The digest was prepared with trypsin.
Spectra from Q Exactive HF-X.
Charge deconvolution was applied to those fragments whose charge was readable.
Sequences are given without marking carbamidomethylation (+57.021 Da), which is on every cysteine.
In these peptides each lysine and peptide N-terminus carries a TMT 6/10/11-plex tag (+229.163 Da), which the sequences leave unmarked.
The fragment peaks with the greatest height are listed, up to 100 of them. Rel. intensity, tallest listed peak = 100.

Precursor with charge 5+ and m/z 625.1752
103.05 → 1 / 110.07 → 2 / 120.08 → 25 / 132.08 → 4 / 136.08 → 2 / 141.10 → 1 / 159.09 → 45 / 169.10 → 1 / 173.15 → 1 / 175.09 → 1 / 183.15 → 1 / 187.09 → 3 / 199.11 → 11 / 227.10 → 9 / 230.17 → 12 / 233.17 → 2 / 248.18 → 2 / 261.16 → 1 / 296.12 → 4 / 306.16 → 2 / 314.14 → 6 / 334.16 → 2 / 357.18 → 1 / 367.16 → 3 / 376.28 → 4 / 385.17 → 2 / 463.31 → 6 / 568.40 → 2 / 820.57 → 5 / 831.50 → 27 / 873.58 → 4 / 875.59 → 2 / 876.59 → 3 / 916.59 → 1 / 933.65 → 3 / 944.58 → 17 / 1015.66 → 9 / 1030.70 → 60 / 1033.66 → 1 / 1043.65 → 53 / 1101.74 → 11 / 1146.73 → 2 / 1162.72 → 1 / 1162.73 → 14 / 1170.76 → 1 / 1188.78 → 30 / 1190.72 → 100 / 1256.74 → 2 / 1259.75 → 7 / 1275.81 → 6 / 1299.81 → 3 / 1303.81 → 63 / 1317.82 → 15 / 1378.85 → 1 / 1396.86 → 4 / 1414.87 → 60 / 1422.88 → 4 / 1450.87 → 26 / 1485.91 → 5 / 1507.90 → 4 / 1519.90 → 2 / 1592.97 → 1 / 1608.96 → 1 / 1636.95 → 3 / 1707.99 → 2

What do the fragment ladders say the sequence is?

Taking the precursor at m/z 625.1752 with its charge of 5+, we get a neutral mass of 3120.840 Da.

Start at 19.018 (water plus a proton) and follow the y series from the C-terminus:
y1 376.28: +357.26 = K(+229.16)
y2 463.31: +87.03 = S
y3 820.57: +357.26 = K(+229.16)
y4 933.65: +113.08 = L/I
y5 1030.70: +97.05 = P
y6 1101.74: +71.04 = A
y7 1188.78: +87.04 = S
y8 1317.82: +129.04 = E
y9 1414.87: +97.05 = P
y10 1485.91: +71.04 = A
Last y -> MH+ (whole peptide): 1635.94 = an unread stretch

The b ladder begins at 1.007 (a proton) and is read from the N-terminus:
b 831.50: +830.49 = an unread stretch
b 944.58: +113.08 = L/I
b 1043.65: +99.07 = V
b 1190.72: +147.07 = F
b 1303.81: +113.09 = L/I
b 1450.87: +147.06 = F
b 1636.95: +186.08 = W
b 1707.99: +71.04 = A

From these steps alone: [830.49 Da]LVFLFWAPESAPLKSK. Any L could be I.

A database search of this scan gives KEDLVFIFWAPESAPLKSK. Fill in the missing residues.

(tmt)-K(tmt)ED accounts for the 830.49 gap (calc. 830.490).
The whole peptide comes to 3120.840 Da, against 3120.840 measured.

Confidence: 0.99
Identified fragments: y1 376.28, y2 463.31, y3 820.57, y4 933.65, y5 1030.70, y6 1101.74, y7 1188.78, y8 1317.82, y9 1414.87, y10 1485.91, b3 831.50, b4 944.58, b5 1043.65, b6 1190.72, b7 1303.81, b8 1450.87, b9 1636.95, b10 1707.99, y7-H2O 1170.76, y8-H2O 1299.81, y9-H2O 1396.86, a4 916.59, a5 1015.66, a6 1162.73, a7 1275.81, a8 1422.88, a9 1608.96, internal AP-CO 141.10, internal AP 169.10, internal PE-CO 199.11, internal PE 227.10, internal FI-CO 233.17, internal FI 261.16, internal PES-H2O 296.12, internal FW-CO 306.16, internal PES 314.14, internal FW 334.16, internal APES 385.17, internal PLK 568.40, F immonium 120.08, W immonium 159.09, cleaved tag 230.17